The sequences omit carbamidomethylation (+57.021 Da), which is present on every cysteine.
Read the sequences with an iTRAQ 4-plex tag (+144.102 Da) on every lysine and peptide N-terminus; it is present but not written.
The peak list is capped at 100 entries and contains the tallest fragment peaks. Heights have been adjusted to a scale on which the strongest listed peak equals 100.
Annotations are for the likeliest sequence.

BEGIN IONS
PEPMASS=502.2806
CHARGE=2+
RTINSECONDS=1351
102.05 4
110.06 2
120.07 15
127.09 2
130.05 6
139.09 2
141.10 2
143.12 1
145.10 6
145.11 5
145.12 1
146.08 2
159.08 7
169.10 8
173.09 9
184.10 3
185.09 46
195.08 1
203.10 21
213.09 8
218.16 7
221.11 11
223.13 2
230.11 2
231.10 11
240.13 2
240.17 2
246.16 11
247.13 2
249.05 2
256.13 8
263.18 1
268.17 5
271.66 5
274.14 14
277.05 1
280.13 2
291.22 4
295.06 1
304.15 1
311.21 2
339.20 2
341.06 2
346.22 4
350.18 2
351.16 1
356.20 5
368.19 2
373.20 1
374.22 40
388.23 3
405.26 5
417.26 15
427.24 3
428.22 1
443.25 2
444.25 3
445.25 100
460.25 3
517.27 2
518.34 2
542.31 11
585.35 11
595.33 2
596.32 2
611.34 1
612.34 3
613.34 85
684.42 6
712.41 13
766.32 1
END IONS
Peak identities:
102.05	y1-H2O
120.07	y1
141.10	AP-CO internal
145.10	AT-CO internal
169.10	AP internal
173.09	AT internal
203.10	y2-H2O
218.16	a1
221.11	y2
240.13	APA internal
246.16	b1
268.17	PAV internal
274.14	y3-H2O
339.20	APAV internal
346.22	a2
356.20	b2-H2O
368.19	QAPA internal
374.22	b2
417.26	a3
427.24	b3-H2O
445.25	b3
542.31	b4
585.35	a5
595.33	b5-H2O
596.32	b5-NH3
612.34	y7-H2O
613.34	b5
684.42	a6
712.41	b6
Candidates:
1) TQAPAVATT | near certain, 99%
Matched intensity: 72%
Backbone bonds with an ion: 8 of 8
Protein's organism: Homo sapiens
Precursor neutral mass: 1002.547 Da

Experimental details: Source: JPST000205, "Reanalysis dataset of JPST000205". The sample was prepared from Homo sapiens. Sample conditions: strain: HCT116; material: cells; health: colorectal cancer; itraq mix: metastatic clone (116, 117) vs non-metastatic parent clone (114, 115). The proteins underwent trypsin digestion. MS instrument: LTQ Orbitrap Velos.